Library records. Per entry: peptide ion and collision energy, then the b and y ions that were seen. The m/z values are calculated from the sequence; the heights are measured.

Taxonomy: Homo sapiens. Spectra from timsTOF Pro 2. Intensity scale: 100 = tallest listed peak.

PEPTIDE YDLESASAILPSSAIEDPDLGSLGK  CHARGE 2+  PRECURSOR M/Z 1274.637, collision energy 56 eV
```
608.2562/100.00 b5
766.3254/89.45 b7
950.4465/71.14 b9
404.2504/68.99 y4
1485.7432/67.63 y15
1301.6583/59.86 y13
901.4625/59.13 y9
786.4356/57.76 y8
837.3625/57.76 b8
1405.6846/50.00 b14
521.2242/42.97 b4
1214.6263/41.55 y12
1063.5306/38.04 b10
1030.5051/27.47 y10
1598.8271/26.76 y16
1388.6903/21.13 y14
```

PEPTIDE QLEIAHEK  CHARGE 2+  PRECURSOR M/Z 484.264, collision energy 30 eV
```
726.3781/100.00 y6
413.2143/81.84 y3
839.4622/74.41 y7
597.3355/59.08 y5
371.1925/55.13 b3
484.2514/51.71 y4
```

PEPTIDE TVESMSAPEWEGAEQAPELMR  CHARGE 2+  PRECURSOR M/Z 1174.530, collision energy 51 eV
```
645.3389/100.00 y5
1416.6576/91.46 y12
706.3076/86.04 b7
844.4346/73.63 y7
716.3760/65.14 y6
973.4772/38.77 y8
1230.5784/21.70 y11
```

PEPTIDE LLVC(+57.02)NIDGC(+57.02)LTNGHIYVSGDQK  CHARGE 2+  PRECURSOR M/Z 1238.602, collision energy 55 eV
```
534.2518/100.00 y5
796.3835/53.08 y7
713.4014/46.14 b6
909.4677/27.69 y8
828.4284/16.15 b7
```